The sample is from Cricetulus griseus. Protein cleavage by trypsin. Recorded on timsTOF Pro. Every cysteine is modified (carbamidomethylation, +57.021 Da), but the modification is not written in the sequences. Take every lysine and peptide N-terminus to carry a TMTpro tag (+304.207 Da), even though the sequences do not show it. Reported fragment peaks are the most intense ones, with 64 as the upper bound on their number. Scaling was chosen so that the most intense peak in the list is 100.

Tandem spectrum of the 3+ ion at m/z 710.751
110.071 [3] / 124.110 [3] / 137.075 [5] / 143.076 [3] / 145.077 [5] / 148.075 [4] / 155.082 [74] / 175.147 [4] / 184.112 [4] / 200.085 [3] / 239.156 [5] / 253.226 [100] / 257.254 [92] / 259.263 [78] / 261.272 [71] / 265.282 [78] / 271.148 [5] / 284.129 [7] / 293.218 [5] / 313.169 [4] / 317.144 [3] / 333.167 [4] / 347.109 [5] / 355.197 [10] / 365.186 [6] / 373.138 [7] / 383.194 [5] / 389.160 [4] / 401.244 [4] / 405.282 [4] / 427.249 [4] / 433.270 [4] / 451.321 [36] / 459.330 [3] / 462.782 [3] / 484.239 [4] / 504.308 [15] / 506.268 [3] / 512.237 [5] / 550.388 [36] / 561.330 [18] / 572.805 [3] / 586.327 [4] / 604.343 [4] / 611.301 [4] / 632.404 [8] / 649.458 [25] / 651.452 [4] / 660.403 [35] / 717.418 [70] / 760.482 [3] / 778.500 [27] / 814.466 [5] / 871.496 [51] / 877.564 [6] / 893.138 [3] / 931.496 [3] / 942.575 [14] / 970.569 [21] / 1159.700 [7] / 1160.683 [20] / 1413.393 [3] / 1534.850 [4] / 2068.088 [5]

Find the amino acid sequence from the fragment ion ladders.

Precursor: m/z 710.751; charge: 3+; neutral mass: 2129.231 Da.

y ions, from the C-terminus, starting at water plus a proton (19.018):
y1 451.321: +432.303 = K(+304.21)
y2 550.388: +99.067 = V
y3 649.458: +99.070 = V
y4 778.500: +129.042 = E
y5 877.564: +99.064 = V
y 1160.683: +283.119 = a gap, perhaps P + W
Beyond the last y ion, up to the whole peptide (MH+): 969.56 = a stretch that the mass alone does not identify

b series | from N-terminus | start H+ (1.007):
b 433.270: +432.263 = a gap, perhaps Q, or A + G, after taking off the terminal +304.21
b 504.308: +71.038 = A
b 561.330: +57.022 = G
b 660.403: +99.073 = V
b 717.418: +57.015 = G
b 814.466: +97.048 = P
b 871.496: +57.030 = G
b 970.569: +99.073 = V

So far the sequence reads <gap 432.263>AGVGPGV<gap 283.119>VEVVK, with masses in place of the unread parts.

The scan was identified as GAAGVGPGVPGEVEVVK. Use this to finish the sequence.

(+304.21)-GA weighs 432.266, for the gap of 432.263.
PGE weighs 283.117, for the gap of 283.119.
Whole peptide: calculated 2129.234 Da, measured 2129.231.

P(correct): 99%
Ions assigned: b6 717.418, b8 871.496, y2 550.388, y1 451.321, b5 660.403, y4 778.500, y3 649.458, b9 970.569, y8 1160.683, b4 561.330, b3 504.308, a5 632.404, y5 877.564, b7 814.466, internal-PGEVE 512.237, internal-VPGE 383.194, internal-PGEVEV 611.301, a2 405.282, b2 433.270, y4-H2O 760.482